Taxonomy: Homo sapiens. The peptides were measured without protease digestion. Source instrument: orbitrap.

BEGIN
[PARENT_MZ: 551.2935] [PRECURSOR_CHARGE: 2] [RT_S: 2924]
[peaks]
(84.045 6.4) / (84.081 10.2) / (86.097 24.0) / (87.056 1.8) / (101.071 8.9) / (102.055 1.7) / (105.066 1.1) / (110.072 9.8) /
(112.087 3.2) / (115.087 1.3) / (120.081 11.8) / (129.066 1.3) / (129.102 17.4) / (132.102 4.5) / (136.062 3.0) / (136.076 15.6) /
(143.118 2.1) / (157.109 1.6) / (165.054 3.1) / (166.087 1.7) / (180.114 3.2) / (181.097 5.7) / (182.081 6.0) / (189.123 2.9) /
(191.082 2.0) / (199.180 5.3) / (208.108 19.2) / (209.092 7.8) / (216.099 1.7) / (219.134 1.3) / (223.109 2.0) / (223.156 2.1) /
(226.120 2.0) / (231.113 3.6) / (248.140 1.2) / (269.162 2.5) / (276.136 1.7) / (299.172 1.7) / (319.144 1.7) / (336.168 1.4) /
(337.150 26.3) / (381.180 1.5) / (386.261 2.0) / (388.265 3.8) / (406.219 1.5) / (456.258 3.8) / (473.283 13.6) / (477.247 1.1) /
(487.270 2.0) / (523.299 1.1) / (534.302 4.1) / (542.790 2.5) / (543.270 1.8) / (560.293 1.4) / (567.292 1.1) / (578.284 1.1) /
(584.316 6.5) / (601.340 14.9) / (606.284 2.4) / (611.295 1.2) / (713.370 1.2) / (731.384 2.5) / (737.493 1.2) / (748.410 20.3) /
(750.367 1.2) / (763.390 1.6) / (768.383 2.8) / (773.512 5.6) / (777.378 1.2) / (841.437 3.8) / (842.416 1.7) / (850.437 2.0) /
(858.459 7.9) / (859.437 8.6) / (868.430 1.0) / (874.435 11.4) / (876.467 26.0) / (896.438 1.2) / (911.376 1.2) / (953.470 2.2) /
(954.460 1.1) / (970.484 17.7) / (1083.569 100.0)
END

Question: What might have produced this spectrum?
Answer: QPQFQRQGL [near certain]

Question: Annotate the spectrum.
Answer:
84.045  imm(Q-NH3)
86.097  imm(L/I)
101.071  a1
112.087  imm(R-NH3)
120.081  imm(F)
132.102  y1
189.123  y2
208.108  b2-H2O
209.092  b2-NH3
226.120  b2
248.140  internal QF-CO
276.136  internal QF
299.172  y3-H2O
336.168  b3-H2O
337.150  b3-NH3
456.258  y4-NH3
473.283  y4
560.293  internal QFQR
584.316  y5-NH3
601.340  y5
611.295  b5-H2O
731.384  y6-NH3
748.410  y6
768.383  b6-NH3
859.437  y7-NH3
876.467  y7
896.438  b7-NH3
970.484  b8

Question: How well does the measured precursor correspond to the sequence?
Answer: Calc. m/z 551.2936, error -0.2 ppm.

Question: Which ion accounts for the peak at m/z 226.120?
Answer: That peak, m/z 226.120, is b2: the first 2 residues (QP), charge 1+.

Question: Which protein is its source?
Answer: Mediator of RNA polymerase II transcription subunit 12 (MED12, Q93074), residues 2134 to 2142.